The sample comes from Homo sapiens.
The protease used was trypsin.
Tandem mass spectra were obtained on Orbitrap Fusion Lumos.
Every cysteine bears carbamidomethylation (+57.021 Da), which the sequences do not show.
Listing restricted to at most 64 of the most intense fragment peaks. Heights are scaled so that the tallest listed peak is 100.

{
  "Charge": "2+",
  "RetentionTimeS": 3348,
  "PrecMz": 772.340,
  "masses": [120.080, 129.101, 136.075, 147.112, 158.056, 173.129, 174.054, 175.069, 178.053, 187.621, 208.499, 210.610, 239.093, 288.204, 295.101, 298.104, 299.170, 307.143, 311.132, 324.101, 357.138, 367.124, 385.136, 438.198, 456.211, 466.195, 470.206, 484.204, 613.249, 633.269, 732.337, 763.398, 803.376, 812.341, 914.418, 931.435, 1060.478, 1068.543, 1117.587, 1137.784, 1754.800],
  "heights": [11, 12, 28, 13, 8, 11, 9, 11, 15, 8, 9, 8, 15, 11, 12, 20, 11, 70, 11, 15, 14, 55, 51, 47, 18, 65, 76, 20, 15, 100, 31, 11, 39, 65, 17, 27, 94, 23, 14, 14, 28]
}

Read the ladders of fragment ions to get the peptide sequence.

The uncharged mass of the precursor at m/z 772.340 (2+) is 1542.665 Da.

The y ions, taken from the C-terminus, build up from water plus a proton (19.018):
y1 147.112: +128.094 = K
y2 307.143: +160.031 = C(+57.02)
y3 470.206: +163.063 = Y
y4 633.269: +163.063 = Y
y5 732.337: +99.068 = V
y6 803.376: +71.039 = A
y7 931.435: +128.059 = Q
y8 1060.478: +129.043 = E
What remains between the final y ion and the whole peptide (MH+)? 483.19 = a gap, not read here

In the b series, reading runs from the N-terminus and begins at a proton (1.007):
b? 298.104: +297.097 = a gap (could be C(+57.02) + H, in either order)
b? 385.136: +87.032 = S
b? 484.204: +99.068 = V
b? 613.249: +129.045 = E
b? 812.341: +199.092 = a gap (could be A + Q, in either order)

The steps fix {297.097}SVEQAVYYCK, where a mass stands for residues that they leave open.

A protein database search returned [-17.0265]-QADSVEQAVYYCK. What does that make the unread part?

297.097 = [-17.0265]-QAD (calculated 297.096)
Peptide mass: 1542.666 Da (calculated).

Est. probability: 99%
What each peak is:
147.112  y1 +K
307.143  y2 +C
470.206  y3 +Y
633.269  y4 +Y
732.337  y5 +V
803.376  y6 +A
931.435  y7 +Q
1060.478  y8 +E
298.104  b3 +[-17.0265]-QAD
385.136  b4 +S
484.204  b5 +V
613.249  b6 +E
812.341  b8 +QA
129.101  y1-H2O
367.124  b4-H2O
466.195  b5-H2O
357.138  a4
456.211  a5
299.170  internal QAV
324.101  internal YC
136.075  immonium Y